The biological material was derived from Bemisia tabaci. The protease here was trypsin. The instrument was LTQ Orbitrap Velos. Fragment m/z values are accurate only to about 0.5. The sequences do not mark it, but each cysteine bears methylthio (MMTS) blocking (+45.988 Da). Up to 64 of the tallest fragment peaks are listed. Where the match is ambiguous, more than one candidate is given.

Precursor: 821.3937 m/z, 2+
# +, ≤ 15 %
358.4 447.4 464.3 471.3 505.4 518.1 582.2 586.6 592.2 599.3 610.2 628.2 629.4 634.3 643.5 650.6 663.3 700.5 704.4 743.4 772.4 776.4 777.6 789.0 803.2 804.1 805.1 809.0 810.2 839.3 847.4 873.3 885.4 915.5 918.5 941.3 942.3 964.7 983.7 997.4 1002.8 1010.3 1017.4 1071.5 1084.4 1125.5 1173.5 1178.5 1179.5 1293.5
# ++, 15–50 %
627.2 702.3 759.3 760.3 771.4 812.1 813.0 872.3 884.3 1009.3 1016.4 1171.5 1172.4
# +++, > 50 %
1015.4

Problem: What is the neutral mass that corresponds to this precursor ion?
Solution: (m/z − 1.00728) × 2 = 1640.773 Da.

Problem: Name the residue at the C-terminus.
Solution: Lysine, symbol K.

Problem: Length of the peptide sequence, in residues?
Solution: The peptide is 16 residues long.

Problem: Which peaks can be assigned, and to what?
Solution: 1015.4 -> y11+ | 759.3 -> y8-NH3+ | 812.1 -> p-H2O++ | 1016.4 -> y11+ isotope | 627.2 -> b5+ | 760.3 -> y8-NH3+ isotope | 1178.5 -> y12+ | 610.2 -> b5-NH3+ | 592.2 -> y6+ | 776.4 -> y8+ | 663.3 -> y7+ | 599.3 -> a5+ | 1179.5 -> y12+ isotope | 847.4 -> y9+ | 628.2 -> b5+ isotope | 918.5 -> y10+ | 1293.5 -> y13+ | 704.4 -> y14++

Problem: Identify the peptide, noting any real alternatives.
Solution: YANDYPAALAMVASGK
Confidence in the match: fairly confident

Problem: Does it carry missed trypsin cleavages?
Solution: No missed cleavages.

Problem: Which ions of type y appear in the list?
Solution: y6, y7, y8, y9, y10, y11, y12, y13 and y14.

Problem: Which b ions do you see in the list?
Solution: b5.

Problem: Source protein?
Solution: Sorbitol dehydrogenase (BEMITA_LOCUS1160, A0A9P0A074), residues 304 to 319.